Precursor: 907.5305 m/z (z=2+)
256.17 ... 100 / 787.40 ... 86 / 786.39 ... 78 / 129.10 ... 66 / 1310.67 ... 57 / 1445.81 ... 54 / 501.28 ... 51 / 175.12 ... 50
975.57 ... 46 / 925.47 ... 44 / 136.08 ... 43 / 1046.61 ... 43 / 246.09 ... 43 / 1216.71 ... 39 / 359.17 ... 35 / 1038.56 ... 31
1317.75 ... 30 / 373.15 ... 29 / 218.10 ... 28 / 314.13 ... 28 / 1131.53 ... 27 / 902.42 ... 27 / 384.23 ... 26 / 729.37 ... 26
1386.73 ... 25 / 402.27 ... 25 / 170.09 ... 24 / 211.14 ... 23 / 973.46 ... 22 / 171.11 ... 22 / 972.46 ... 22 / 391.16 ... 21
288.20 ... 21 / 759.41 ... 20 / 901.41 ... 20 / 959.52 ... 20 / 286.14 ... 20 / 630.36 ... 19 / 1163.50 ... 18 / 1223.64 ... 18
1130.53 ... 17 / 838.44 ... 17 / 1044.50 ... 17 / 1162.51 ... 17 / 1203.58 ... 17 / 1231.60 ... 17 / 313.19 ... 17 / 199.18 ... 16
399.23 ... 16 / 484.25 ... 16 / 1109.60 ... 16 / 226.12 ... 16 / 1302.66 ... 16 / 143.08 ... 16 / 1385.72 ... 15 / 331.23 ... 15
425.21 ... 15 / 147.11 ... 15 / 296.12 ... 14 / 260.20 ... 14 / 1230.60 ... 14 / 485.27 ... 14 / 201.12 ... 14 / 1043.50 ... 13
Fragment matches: 256.17: b3; 129.10: y1-H2O; 1445.81: y15; 1046.61: y10; 1216.71: y12; 1317.75: y13; 402.27: y4; 143.08: b2; 331.23: y3; 147.11: y1; 260.20: y2
Possible peptides:
#1 AALIGATGLAGQQFIAALK: very strong
Elemental formula: C83H140N22O23; Calculated monoisotopic mass: 1813.0462 Da; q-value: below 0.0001; From protein: aspartate-semialdehyde dehydrogenase (asd, Q1D7W5); Location: 6-24; Taxon: Myxococcus xanthus; Precursor neutral mass: 1813.046 Da; Residues the ladder does not order: G5-A6, G8-L9, A10-I15

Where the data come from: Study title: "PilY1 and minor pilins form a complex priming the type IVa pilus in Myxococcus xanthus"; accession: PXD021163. Origin (species): Myxococcus xanthus DK 1622. The digestion used trypsin. Spectrometer: Q Exactive.